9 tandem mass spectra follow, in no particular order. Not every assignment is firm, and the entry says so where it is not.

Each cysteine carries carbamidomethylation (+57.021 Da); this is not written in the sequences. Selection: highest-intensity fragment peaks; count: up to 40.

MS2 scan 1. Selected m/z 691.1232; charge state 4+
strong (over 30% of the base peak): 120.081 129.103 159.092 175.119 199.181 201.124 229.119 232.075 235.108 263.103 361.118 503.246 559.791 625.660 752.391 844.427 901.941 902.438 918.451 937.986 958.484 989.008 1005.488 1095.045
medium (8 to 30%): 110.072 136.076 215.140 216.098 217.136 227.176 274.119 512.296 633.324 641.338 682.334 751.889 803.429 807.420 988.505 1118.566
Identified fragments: 175.119 [y1], 512.296 [y4], 641.338 [y5], 751.889 [y14++], 937.986 [y17++], 625.660 [y17+++], 988.505 [y18++], 110.072 [Imm-H], 120.081 [Imm-F], 752.391 [y14++ M+1], 989.008 [y18++ M+1]
Peptide candidates:
1) VSQMLILTPFQGQGHGAQLLETVHR isolated at M+1: 90%

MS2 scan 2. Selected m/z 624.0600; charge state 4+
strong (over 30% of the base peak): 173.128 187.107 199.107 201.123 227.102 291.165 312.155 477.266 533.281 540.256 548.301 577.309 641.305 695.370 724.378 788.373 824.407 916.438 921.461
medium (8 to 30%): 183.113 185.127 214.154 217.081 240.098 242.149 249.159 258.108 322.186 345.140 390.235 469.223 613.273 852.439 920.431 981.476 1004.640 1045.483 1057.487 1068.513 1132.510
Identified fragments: 291.165 [y3], 390.235 [y4], 477.266 [y5], 548.301 [y6], 695.370 [y7], 824.407 [y8], 921.461 [y9], 613.273 [b5], 920.431 [b8], 1057.487 [b9], 187.107 [a2], 322.186 [int IHA]
Peptide candidates:
1) DVFHNHGIHATTIQ[Deamidated]PEFASVGSK: 80%
2) DVFHNHGIHATTIQPEFASVGSK isolated at M+1: 10%

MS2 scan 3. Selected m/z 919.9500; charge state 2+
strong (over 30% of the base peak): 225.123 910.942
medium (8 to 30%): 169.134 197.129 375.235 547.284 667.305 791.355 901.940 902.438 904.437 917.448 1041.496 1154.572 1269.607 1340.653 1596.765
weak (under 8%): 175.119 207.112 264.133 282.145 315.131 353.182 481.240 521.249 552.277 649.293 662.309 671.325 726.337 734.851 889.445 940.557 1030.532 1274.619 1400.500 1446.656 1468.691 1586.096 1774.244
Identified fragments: 175.119 [y1], 375.235 [y3], 547.284 [y5], 662.309 [y6], 791.355 [y7], 904.437 [y8], 1041.496 [y9], 521.249 [y9++], 1154.572 [y10], 1269.607 [y11], 1340.653 [y12], 1468.691 [y13], 734.851 [y13++], 1596.765 [y15], 726.337 [y13-NH3++], 225.123 [b2-H2O], 282.145 [b3-H2O], 353.182 [b4-H2O], 481.240 [b5-H2O], 552.277 [b6-H2O], 667.305 [b7-H2O], 917.448 [b9-H2O], 1030.532 [b10-H2O], 1446.656 [b14-H2O], 910.942 [precursor-H2O++], 315.131 [int QAD]
Peptide candidates:
1) [Acetyl]-LSGAQADLHIEDGDSIR: 99%

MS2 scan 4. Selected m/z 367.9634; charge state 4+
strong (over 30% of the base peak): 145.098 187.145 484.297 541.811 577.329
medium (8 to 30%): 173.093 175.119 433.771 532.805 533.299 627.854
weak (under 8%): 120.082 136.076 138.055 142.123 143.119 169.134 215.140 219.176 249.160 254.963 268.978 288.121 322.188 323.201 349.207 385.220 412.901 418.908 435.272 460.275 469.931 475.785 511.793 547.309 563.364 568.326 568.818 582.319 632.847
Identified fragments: 175.119 [y1], 322.188 [y2], 435.272 [y3], 563.364 [y4], 433.771 [y6++], 484.297 [y7++], 323.201 [y7+++], 541.811 [y8++], 577.329 [y9++], 385.220 [y9+++], 627.854 [y10++], 418.908 [y10+++], 215.140 [b2], 475.785 [y7-NH3++], 532.805 [y8-H2O++], 533.299 [y8-NH3++], 568.326 [y9-H2O++], 568.818 [y9-NH3++], 187.145 [a2], 145.098 [int TA-CO], 173.093 [int TA], 288.121 [int TAD], 120.082 [Imm-F]
Peptide candidates:
1) TITADTFRKLFR: 99%

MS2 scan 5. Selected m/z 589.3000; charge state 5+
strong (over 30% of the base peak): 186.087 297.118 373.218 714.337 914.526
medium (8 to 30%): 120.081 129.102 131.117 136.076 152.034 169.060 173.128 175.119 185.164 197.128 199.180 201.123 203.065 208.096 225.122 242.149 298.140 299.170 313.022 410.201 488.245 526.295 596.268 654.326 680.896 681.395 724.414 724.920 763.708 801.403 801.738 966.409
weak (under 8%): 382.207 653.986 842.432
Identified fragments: 175.119 [y1], 373.218 [y3], 488.245 [y4], 714.337 [y6], 842.432 [y7], 654.326 [y16+++], 801.738 [y20+++], 242.149 [b2], 299.170 [b3], 225.122 [b2-NH3], 410.201 [b4-NH3], 173.128 [int LS-CO], 186.087 [int QG], 201.123 [int LS], 120.081 [Imm-F], 136.076 [Imm-Y]
Peptide candidates:
1) LQGQLLSIEHEVEAYKN[Deamidated]FKPEDPTR: 50%
2) LQGQ[Deamidated]LLSIEHEVEAYKNFKPEDPTR: 35%
3) LQGQLLSIEHEVEAYKNFKPEDPTR isolated at M+1: 5%

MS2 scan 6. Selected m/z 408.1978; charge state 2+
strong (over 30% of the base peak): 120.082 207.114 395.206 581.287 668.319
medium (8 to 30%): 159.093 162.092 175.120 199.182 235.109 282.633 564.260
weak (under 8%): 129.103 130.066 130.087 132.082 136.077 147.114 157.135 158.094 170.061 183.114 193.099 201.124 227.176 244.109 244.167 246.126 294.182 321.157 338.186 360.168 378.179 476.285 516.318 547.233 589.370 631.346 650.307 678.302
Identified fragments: 175.120 [y1], 338.186 [y2], 395.206 [y3], 581.287 [y4], 668.319 [y5], 235.109 [b2], 158.094 [y1-NH3], 321.157 [y2-NH3], 378.179 [y3-NH3], 564.260 [y4-NH3], 282.633 [y4-NH3++], 650.307 [y5-H2O], 207.114 [a2], 244.109 [int WG], 120.082 [Imm-F], 136.077 [Imm-Y], 159.093 [Imm-W]
Peptide candidates:
1) FSWGYR: 99%

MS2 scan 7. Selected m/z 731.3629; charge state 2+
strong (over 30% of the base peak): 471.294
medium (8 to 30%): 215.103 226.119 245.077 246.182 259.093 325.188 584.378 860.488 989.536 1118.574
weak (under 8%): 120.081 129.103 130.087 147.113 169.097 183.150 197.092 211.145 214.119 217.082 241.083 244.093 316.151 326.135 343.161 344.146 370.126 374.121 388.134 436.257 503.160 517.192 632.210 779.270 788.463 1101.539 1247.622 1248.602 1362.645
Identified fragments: 147.113 [y1], 246.182 [y2], 471.294 [y4], 584.378 [y5], 860.488 [y7], 989.536 [y8], 1118.574 [y9], 1247.622 [y10], 1362.645 [y11], 215.103 [b2], 344.146 [b3], 129.103 [y1-H2O], 130.087 [y1-NH3], 1101.539 [y9-NH3], 197.092 [b2-H2O], 326.135 [b3-H2O], 316.151 [a3], 183.150 [int IP-CO], 211.145 [int IP], 217.082 [int N[Deamidated]E-CO], 226.119 [int PQ], 241.083 [int EE-H2O], 245.077 [int N[Deamidated]E], 259.093 [int EE], 325.188 [int PQV], 370.126 [int EEE-H2O], 374.121 [int N[Deamidated]EE], 388.134 [int EEE], 503.160 [int N[Deamidated]EEE], 120.081 [Imm-F]
Peptide candidates:
1) VN[Deamidated]EEEEFIPQVK: 99%

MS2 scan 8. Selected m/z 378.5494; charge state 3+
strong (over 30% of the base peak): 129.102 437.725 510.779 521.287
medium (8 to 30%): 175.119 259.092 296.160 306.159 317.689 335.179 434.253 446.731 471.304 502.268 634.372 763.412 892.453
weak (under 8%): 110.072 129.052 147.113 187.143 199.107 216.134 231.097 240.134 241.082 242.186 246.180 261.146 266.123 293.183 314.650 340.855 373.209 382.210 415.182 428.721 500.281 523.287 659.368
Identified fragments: 175.119 [y1], 306.159 [y2], 434.253 [y3], 521.287 [y4], 261.146 [y4++], 634.372 [y5], 317.689 [y5++], 763.412 [y6], 382.210 [y6++], 892.453 [y7], 446.731 [y7++], 510.779 [y8++], 340.855 [y8+++], 242.186 [b2], 373.209 [y6-H2O++], 437.725 [y7-H2O++], 502.268 [y8-NH3++], 216.134 [int SK], 231.097 [int EE-CO], 241.082 [int EE-H2O], 259.092 [int EE]
Peptide candidates:
1) LKEEISKMR: 99%

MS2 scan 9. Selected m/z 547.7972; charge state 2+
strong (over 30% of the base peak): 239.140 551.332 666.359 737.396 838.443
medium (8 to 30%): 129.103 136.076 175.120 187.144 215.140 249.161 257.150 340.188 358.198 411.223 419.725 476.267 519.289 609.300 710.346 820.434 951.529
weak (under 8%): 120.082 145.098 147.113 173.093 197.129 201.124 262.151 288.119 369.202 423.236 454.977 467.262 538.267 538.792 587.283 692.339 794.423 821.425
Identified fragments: 147.113 [y1], 551.332 [y4], 666.359 [y5], 737.396 [y6], 369.202 [y6++], 838.443 [y7], 419.725 [y7++], 951.529 [y8], 476.267 [y8++], 257.150 [b2], 358.198 [b3], 129.103 [y1-H2O], 820.434 [y7-H2O], 821.425 [y7-NH3], 467.262 [y8-H2O++], 239.140 [b2-H2O], 340.188 [b3-H2O], 411.223 [b4-H2O], 538.792 [precursor-H2O++], 145.098 [int TA-CO], 173.093 [int TA], 187.144 [int IT-CO], 197.129 [int IT-H2O], 215.140 [int IT], 288.119 [int TAD], 120.082 [Imm-F]
Peptide candidates:
1) [Acetyl]-TITADTFRK: 99%

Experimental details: The biological material was derived from Homo sapiens. Protein digestion was performed with trypsin. Fragmentation mode: HCD.